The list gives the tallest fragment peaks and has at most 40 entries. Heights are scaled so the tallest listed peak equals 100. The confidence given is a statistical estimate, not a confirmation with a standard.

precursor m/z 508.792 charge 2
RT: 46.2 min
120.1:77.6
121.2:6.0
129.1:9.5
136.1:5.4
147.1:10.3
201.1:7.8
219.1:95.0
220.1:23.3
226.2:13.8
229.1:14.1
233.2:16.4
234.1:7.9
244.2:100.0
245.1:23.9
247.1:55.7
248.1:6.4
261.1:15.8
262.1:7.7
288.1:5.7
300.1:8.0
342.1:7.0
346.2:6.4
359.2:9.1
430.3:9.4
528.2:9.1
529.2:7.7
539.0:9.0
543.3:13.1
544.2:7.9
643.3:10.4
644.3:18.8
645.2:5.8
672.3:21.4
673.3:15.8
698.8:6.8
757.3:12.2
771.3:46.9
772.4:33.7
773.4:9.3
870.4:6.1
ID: DKVPFSVPK
Confidence: about even
Fragment annotation:
y1	147.1
y4	430.3
b8	870.4
y1-H2O	129.1
y2-H2O or b2-H2O	226.2
y2 or b2	244.2
imm. F	120.1

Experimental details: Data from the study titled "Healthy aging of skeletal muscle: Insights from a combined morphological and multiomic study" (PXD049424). Source organism: Homo sapiens. Sample conditions: material: skeletal muscle biopsy; clinical group: healthy (no neuromuscular disorder); extract: whole tissue protein lysate, tryptic digest. The enzyme used for digestion was trypsin. Setup: Orbitrap Fusion Lumos, HCD. Fragment tolerance: 0.5 m/z.